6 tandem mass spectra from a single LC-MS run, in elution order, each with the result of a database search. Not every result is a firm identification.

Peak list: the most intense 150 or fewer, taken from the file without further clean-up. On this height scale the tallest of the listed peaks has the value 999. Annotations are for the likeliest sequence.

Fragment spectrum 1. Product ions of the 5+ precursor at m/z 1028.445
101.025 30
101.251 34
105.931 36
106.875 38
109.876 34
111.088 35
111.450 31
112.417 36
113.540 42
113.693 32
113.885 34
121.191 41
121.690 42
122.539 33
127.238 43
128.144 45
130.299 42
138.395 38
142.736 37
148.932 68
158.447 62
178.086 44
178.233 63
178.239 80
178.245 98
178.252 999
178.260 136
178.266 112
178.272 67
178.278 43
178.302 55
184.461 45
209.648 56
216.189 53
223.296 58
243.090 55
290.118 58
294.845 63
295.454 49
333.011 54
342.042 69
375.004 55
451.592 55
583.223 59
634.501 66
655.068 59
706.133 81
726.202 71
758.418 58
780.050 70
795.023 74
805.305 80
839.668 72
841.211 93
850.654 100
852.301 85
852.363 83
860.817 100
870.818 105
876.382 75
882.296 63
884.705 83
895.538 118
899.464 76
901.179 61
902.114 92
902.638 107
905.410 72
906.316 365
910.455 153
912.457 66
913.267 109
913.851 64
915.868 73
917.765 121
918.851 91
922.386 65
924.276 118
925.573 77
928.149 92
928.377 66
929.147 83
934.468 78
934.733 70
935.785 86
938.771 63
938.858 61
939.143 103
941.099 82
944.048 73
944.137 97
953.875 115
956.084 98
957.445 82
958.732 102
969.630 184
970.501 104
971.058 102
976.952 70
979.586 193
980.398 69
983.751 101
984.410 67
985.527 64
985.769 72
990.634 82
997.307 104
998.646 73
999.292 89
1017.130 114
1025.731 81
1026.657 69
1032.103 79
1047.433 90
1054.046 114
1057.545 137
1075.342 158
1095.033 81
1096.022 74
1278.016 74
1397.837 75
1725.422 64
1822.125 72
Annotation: nothing assigned
Best candidate: no peptide assigned

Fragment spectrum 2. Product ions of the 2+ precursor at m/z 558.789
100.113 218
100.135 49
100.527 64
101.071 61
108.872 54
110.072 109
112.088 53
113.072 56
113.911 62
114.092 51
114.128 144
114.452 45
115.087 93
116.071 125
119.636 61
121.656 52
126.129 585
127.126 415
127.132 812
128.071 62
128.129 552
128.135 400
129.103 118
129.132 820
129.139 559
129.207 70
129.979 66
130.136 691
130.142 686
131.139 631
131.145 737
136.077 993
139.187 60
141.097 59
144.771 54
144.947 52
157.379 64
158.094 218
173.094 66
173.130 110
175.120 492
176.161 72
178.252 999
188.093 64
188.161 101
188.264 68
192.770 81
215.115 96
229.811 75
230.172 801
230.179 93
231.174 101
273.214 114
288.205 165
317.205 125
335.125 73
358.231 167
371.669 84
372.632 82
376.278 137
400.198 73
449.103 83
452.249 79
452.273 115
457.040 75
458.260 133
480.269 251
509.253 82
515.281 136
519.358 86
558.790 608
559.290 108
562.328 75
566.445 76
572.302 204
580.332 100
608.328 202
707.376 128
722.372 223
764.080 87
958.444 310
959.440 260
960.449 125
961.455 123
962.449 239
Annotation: {"175.120": "y1", "509.253": "y4", "317.205": "b1", "480.269": "b2", "608.328": "b3", "722.372": "b4", "158.094": "y1-NH3", "215.115": "y2-NH3", "452.273": "a2", "580.332": "a3", "558.790": "precursor++", "101.071": "imm. Q", "112.088": "imm. R-NH3", "136.077": "imm. Y", "230.172": "cleaved tag", "126.129": "reporter ion", "127.126": "reporter ion", "127.132": "reporter ion", "128.129": "reporter ion", "128.135": "reporter ion", "129.132": "reporter ion", "129.139": "reporter ion", "130.136": "reporter ion", "130.142": "reporter ion", "131.139": "reporter ion", "131.145": "reporter ion", "231.174": "cleaved tag isotope", "559.290": "precursor++ isotope"}
Best candidate: [TMT6plex]-SYQNYGR
Confidence: 50%

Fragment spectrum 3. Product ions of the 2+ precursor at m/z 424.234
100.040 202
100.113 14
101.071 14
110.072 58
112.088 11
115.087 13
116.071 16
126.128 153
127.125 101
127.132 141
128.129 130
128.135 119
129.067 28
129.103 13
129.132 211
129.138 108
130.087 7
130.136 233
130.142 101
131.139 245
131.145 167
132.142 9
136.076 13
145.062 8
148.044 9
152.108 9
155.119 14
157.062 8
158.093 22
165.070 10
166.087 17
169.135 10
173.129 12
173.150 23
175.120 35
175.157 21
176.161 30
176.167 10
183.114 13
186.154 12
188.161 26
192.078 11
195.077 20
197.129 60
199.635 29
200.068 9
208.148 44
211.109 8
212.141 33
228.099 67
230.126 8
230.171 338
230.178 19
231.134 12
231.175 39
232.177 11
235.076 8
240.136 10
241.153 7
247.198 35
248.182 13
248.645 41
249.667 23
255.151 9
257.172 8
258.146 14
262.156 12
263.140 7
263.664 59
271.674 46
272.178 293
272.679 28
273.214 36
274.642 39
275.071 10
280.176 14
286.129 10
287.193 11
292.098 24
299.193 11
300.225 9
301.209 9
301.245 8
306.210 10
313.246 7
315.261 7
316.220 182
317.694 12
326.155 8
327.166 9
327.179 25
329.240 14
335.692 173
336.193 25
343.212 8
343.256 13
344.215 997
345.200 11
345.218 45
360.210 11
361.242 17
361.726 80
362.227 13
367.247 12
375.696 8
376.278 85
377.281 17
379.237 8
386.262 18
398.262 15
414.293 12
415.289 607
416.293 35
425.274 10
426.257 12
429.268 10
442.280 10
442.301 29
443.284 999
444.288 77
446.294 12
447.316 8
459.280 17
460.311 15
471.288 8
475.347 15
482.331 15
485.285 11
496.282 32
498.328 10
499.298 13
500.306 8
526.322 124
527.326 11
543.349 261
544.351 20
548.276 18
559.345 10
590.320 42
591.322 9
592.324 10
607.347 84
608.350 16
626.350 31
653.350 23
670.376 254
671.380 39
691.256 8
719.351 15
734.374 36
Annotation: nothing assigned
Best candidate: not identified

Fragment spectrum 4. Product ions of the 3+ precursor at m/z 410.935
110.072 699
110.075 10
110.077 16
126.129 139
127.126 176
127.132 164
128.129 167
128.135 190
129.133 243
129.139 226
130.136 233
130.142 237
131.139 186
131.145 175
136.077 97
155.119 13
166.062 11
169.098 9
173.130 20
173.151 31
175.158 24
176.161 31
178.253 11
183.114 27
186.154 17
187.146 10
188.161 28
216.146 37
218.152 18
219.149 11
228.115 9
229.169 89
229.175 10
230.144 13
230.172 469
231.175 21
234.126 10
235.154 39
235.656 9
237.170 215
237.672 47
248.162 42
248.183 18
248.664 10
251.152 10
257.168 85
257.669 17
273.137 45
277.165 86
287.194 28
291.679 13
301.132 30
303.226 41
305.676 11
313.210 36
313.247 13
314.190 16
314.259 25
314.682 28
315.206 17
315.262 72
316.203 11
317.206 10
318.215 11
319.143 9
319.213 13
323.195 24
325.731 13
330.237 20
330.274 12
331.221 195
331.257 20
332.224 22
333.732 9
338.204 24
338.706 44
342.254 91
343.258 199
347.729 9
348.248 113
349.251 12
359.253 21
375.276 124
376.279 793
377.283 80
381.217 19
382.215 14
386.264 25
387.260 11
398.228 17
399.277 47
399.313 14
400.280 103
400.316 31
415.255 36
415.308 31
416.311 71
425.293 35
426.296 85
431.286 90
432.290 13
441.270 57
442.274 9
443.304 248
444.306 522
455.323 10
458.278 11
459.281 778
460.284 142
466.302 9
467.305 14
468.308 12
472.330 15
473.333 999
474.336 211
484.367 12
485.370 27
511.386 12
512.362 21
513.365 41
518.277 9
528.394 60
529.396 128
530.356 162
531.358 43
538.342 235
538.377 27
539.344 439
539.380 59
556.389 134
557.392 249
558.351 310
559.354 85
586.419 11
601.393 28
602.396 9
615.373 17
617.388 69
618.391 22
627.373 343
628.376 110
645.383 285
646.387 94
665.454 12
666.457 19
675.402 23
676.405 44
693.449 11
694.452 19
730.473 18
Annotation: {"376.279": "y1", "473.333": "y2", "237.170": "y2++", "586.419": "y3", "331.221": "b1", "459.281": "b2", "558.351": "b3", "645.383": "b4", "359.253": "y1-NH3", "455.323": "y2-H2O", "441.270": "b2-H2O", "627.373": "b4-H2O", "303.226": "a1", "431.286": "a2", "530.356": "a3", "617.388": "a4", "230.172": "cleaved tag", "126.129": "reporter ion", "127.126": "reporter ion", "127.132": "reporter ion", "128.129": "reporter ion", "128.135": "reporter ion", "129.133": "reporter ion", "129.139": "reporter ion", "130.136": "reporter ion", "130.142": "reporter ion", "131.139": "reporter ion", "131.145": "reporter ion", "231.175": "cleaved tag isotope", "237.672": "y2++ isotope", "332.224": "b1 isotope", "377.283": "y1 isotope", "432.290": "a2 isotope", "442.274": "b2-H2O isotope", "460.284": "b2 isotope", "474.336": "y2 isotope", "531.358": "a3 isotope", "559.354": "b3 isotope", "618.391": "a4 isotope", "628.376": "b4-H2O isotope", "646.387": "b4 isotope"}
Best candidate: [TMT6plex]-TQVSIPK[TMT6plex]
Confidence: 85%
Protein: Ribonucleoside-diphosphate reductase (Dhaf_0267, B8G0R6)

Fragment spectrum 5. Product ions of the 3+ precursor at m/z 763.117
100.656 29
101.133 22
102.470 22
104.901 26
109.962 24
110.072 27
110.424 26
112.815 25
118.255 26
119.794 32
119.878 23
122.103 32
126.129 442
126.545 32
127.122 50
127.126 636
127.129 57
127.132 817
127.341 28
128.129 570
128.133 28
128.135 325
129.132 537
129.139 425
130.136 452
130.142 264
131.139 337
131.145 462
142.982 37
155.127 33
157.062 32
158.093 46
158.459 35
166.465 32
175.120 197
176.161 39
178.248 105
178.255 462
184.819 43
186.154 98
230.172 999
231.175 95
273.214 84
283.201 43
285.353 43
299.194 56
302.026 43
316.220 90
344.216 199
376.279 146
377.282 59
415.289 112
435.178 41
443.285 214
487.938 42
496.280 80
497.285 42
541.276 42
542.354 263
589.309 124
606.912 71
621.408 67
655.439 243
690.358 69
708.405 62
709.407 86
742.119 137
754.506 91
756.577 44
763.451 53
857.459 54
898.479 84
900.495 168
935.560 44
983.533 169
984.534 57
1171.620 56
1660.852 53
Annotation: {"175.120": "y1", "589.309": "y6", "690.358": "y7", "900.495": "y9", "344.216": "b1", "443.285": "b2", "542.354": "b3", "655.439": "b4", "754.506": "b5", "158.093": "y1-NH3", "983.533": "y10-CH4SO", "316.220": "a1", "415.289": "a2", "230.172": "cleaved tag", "126.129": "reporter ion", "127.122": "reporter ion", "127.126": "reporter ion", "127.129": "reporter ion", "127.132": "reporter ion", "128.129": "reporter ion", "128.133": "reporter ion", "128.135": "reporter ion", "129.132": "reporter ion", "129.139": "reporter ion", "130.136": "reporter ion", "130.142": "reporter ion", "131.139": "reporter ion", "131.145": "reporter ion", "231.175": "cleaved tag isotope", "984.534": "y10-CH4SO isotope"}
Best candidate: [TMT6plex]-NVVLVEK[TMT6plex]M[Oxidation]PITGGNSVR
Confidence: 98%
Protein: Urocanate reductase (Dhaf_4309, B8FUP4)

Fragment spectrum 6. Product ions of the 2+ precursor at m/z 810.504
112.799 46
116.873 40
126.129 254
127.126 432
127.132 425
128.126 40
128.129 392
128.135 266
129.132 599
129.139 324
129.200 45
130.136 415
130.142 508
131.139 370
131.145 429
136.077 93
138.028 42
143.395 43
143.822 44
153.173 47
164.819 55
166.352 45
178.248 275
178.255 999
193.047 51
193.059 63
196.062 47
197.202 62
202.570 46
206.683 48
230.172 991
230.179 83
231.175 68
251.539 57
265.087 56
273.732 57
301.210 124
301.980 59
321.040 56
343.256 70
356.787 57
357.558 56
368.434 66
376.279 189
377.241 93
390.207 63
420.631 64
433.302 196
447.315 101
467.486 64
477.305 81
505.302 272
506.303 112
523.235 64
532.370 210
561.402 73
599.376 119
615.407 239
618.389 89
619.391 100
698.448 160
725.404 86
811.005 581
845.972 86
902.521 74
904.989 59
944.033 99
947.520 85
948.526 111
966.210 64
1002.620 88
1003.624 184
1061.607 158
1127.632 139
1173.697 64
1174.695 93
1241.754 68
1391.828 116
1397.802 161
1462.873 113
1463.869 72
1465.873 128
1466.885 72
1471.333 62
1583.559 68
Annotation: nothing assigned
Best candidate: no reliable match

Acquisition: Organism(s): Desulfitobacterium hafniense DCB-2. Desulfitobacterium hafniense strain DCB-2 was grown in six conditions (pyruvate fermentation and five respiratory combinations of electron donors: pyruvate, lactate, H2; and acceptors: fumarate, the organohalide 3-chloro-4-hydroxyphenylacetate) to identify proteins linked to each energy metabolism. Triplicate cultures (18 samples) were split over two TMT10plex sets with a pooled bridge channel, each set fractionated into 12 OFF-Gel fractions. Sample details: strain: DCB-2; material: cells; extract: OFF-Gel peptide fraction; fraction: 12. enzyme=trypsin. Fragmentation was carried out by HCD, with Orbitrap Fusion Lumos as the instrument.